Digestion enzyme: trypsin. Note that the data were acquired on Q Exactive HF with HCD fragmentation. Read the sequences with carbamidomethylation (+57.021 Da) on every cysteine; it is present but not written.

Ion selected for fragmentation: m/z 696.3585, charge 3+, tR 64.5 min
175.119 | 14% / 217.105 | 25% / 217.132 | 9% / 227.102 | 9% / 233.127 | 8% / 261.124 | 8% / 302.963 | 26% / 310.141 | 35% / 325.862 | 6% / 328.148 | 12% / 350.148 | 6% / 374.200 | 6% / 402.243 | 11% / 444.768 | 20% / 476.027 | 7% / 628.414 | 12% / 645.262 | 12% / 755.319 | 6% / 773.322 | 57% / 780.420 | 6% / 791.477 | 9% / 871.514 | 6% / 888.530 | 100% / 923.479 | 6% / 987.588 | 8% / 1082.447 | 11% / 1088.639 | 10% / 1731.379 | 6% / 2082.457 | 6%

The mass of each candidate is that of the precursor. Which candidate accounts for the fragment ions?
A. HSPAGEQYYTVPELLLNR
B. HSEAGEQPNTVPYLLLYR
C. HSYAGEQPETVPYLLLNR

Answer: C, HSYAGEQPETVPYLLLNR. How many b and y ions does each candidate match? 3 for A, 1 for B and 9 for C.

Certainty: 0.99
Assigned peaks: 175.119 y1; 227.102 internal PE; 233.127 internal PY-CO; 261.124 internal PY; 310.141 internal PET-H2O; 328.148 internal PET; 402.243 y3; 444.768 y7 2+; 628.414 y5; 645.262 b6; 773.322 b7; 791.477 y6; 888.530 y7; 923.479 y16-NH3 2+; 1082.447 b10-H2O; 1088.639 y9